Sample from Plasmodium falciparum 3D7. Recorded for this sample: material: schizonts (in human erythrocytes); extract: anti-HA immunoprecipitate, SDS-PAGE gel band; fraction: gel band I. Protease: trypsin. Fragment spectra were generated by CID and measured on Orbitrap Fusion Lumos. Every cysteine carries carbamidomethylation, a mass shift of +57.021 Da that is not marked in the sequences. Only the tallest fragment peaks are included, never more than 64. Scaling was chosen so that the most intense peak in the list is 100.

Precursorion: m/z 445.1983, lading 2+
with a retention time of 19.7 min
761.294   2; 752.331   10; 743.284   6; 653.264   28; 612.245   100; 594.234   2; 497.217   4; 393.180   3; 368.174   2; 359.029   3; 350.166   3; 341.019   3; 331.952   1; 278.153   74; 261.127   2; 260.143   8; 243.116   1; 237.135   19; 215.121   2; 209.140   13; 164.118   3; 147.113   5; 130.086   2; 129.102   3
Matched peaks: y1-H2O = 129.102 | y1-NH3 = 130.086 | y1 = 147.113 | a2 = 209.140 | b2 = 237.135 | y2-H2O = 260.143 | y2-NH3 = 261.127 | y2 = 278.153 | b3-H2O = 350.166 | b3 = 368.174 | y3 = 393.180 | b4 = 497.217 | b5-H2O = 594.234 | b5 = 612.245 | y5 = 653.264 | b6 = 743.284 | y6 = 752.331
Putative IDs:
1) HVMEDMK	0.99
Modifications: none; Error: -1.5 ppm; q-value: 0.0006; Protein match: Merozoite surface protein MSA180 (PF3D7_1014100, Q8IJQ4); Protein positions: 544-550; Specificity: one end was not made by the enzyme; Residues whose order the peaks leave open: none